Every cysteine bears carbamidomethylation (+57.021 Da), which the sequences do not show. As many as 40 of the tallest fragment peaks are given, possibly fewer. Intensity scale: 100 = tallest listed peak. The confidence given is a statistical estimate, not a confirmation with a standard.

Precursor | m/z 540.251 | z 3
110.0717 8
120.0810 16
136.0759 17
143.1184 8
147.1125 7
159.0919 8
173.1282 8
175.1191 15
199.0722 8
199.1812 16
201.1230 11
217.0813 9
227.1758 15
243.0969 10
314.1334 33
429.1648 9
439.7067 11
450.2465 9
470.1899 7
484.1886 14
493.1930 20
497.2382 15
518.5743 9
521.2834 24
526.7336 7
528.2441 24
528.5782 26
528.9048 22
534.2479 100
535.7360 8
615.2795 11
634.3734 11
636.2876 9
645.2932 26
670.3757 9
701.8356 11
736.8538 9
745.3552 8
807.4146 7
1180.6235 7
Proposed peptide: ESISVSSEQLAQFR plus a calcium ion in place of two protons (+37.947 Da), site not determined
Assignment confidence: strong
From protein: Carbonic anhydrase 1 (CA1, P00915) | Residues: 215-228 | Organism: Homo sapiens
Annotated peaks: prec-H2O^3 at 534.25; y11^2 at 645.29; y4 at 521.28; immonium F at 120.08; y13^3 at 497.24; y1 at 175.12; int. SI at 201.12; y12^2 at 701.84; y5 at 634.37; y3 at 450.25; b2 at 217.08; y11-H2O^2 at 636.29; y13^2 at 745.36; int. SI-CO at 173.13; b2-H2O at 199.07

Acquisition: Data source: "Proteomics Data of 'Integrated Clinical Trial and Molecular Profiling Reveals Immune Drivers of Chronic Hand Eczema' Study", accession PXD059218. The sample was taken from Homo sapiens. Sample details: material: skin. Proteins were proteolysed with trypsin. How were the spectra acquired? On Orbitrap Exploris 480, using HCD.